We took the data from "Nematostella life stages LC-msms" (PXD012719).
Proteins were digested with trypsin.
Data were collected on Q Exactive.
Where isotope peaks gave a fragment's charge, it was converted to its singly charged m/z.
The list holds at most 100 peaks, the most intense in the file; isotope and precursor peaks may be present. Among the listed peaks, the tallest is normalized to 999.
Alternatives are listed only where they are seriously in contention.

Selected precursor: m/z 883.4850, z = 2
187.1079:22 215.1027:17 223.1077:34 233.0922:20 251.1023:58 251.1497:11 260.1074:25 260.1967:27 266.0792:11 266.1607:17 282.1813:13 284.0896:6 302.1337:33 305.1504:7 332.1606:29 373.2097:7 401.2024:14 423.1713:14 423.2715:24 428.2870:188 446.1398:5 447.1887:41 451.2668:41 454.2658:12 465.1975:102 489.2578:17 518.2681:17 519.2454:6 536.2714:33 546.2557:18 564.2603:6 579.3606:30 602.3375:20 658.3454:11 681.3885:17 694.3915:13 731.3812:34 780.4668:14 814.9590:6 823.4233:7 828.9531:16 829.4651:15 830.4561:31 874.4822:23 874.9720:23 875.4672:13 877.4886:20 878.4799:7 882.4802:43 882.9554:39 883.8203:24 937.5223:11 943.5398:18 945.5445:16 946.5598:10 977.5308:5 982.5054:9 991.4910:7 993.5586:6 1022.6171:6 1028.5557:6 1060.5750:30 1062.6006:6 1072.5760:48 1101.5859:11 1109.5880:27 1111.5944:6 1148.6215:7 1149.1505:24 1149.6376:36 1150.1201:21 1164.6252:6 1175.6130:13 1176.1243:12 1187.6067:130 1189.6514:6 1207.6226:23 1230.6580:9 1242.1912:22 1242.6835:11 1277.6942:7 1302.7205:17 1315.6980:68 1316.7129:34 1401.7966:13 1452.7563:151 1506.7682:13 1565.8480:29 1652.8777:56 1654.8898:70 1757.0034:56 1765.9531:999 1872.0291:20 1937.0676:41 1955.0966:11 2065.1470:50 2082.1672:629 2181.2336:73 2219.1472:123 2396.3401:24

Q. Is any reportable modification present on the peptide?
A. No modification to report.

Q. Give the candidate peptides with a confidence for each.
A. ISIHKDELVELWQR
Probability correct: 99%

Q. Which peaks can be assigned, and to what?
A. a4 at 423.2715; b4 at 451.2668; y3 at 489.2578; b5 at 579.3606; y4 at 602.3375; y10^2 at 658.3454; b6 at 694.3915; y5 at 731.3812; b7 at 823.4233; y6 at 830.4561; prec-H2O^2 at 874.4822; prec-NH3^2 at 874.9720; prec-NH3^2 M+1 at 875.4672; y7 at 943.5398; y8 at 1072.5760; b10 at 1164.6252; y9 at 1187.6067; b11 at 1277.6942; y10 at 1315.6980; y11 at 1452.7563; y12 at 1565.8480; y13 at 1652.8777; prec at 1765.9531